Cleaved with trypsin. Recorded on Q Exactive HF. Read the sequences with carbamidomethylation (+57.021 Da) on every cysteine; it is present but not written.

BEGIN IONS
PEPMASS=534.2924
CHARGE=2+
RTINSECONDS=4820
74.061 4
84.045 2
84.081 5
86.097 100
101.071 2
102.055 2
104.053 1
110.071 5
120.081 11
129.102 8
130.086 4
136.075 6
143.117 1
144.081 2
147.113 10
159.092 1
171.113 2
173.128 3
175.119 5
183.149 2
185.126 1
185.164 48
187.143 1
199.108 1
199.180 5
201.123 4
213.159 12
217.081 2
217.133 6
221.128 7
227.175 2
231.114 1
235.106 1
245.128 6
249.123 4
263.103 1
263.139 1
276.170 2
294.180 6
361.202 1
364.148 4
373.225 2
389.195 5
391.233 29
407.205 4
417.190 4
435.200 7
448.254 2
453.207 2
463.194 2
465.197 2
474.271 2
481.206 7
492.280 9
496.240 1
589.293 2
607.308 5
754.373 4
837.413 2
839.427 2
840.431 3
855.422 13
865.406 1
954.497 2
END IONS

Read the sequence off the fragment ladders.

Taking the precursor at m/z 534.2924 with its charge of 2+, we get a neutral mass of 1066.570 Da.

y ladder, starting at 19.018 for water plus a proton, read from the C-terminus:
y1 147.113: +128.095 = K
y2 294.180: +147.067 = F
y3 391.233: +97.053 = P
y4 492.280: +101.047 = T
y5 607.308: +115.028 = D
y6 754.373: +147.065 = F
y7 855.422: +101.049 = T
y8 954.497: +99.075 = V
Last y ion to MH+: 113.08 = L/I

The match is the peptide IVTFDTPFK. Its calculated mass is 1066.570 Da. Note that the steps do not separate L from I.

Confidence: high
Explained peaks:
- y1, 147.113
- y2, 294.180
- y3, 391.233
- y4, 492.280
- y5, 607.308
- y6, 754.373
- y7, 855.422
- y8, 954.497
- b2, 213.159
- y1-H2O, 129.102
- y1-NH3, 130.086
- y2-H2O, 276.170
- y3-H2O, 373.225
- y4-H2O, 474.271
- y5-H2O, 589.293
- y7-H2O, 837.413
- a2, 185.164
- int(TP-CO), 171.113
- int(VT-CO), 173.128
- int(TP), 199.108
- int(VT), 201.123
- int(DT), 217.081
- int(PF-CO), 217.133
- int(TF-CO), 221.128
- int(TF-H2O), 231.114
- int(FD-CO), 235.106
- int(PF), 245.128
- int(TF), 249.123
- int(FD), 263.103
- int(TFD), 364.148
- int(TFDT), 465.197
- T immonium, 74.061
- K-NH3 immonium, 84.081
- L/I immonium, 86.097
- F immonium, 120.081